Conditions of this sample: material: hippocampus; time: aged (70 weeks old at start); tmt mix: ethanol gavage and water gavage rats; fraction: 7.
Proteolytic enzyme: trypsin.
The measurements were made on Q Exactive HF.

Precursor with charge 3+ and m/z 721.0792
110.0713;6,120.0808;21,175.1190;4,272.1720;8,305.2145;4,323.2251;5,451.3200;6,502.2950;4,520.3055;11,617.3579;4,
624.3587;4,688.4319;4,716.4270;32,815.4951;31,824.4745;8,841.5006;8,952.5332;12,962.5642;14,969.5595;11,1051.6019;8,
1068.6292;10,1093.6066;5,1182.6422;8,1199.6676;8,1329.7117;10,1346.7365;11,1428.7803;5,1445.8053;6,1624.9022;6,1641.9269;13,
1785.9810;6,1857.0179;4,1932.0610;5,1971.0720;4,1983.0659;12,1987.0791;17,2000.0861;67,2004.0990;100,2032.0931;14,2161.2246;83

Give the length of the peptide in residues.
Residues: 17.

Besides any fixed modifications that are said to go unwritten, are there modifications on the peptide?
Affirmative: a TMTpro tag on the N-terminus.

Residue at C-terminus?
R, that is, arginine.

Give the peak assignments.
m/z 120.0808: Imm-F
m/z 175.1190: y1+
m/z 272.1720: y2+
m/z 305.2145: whole tag
m/z 502.2950: b3-H2O+
m/z 520.3055: b3+
m/z 617.3579: b4+
m/z 624.3587: y5-NH3+
m/z 688.4319: a5+
m/z 716.4270: b5+
m/z 815.4951: b6+
m/z 824.4745: y7-NH3+
m/z 841.5006: y7+
m/z 952.5332: y8-NH3+
m/z 962.5642: b7+
m/z 969.5595: y8+
m/z 1051.6019: y9-NH3+
m/z 1068.6292: y9+
m/z 1093.6066: b8+
m/z 1182.6422: y10-NH3+
m/z 1199.6676: y10+
m/z 1329.7117: y11-NH3+
m/z 1346.7365: y11+
m/z 1428.7803: y12-NH3+
m/z 1445.8053: y12+
m/z 1624.9022: y14-NH3+
m/z 1641.9269: y14+
m/z 1785.9810: y16+
m/z 2161.2246: p+

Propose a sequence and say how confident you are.
* [TMTpro]-AGSPVVFMVQSIVNRPR, 99%

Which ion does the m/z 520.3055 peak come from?
m/z 520.3055 = b3+; the first 3 residues (AGS), charge 1+.

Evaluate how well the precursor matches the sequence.
The calculated m/z comes out at 721.0793, for an error of -0.2 ppm.

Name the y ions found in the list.
y1, y2, y7, y8, y9, y10, y11, y12, y14 and y16.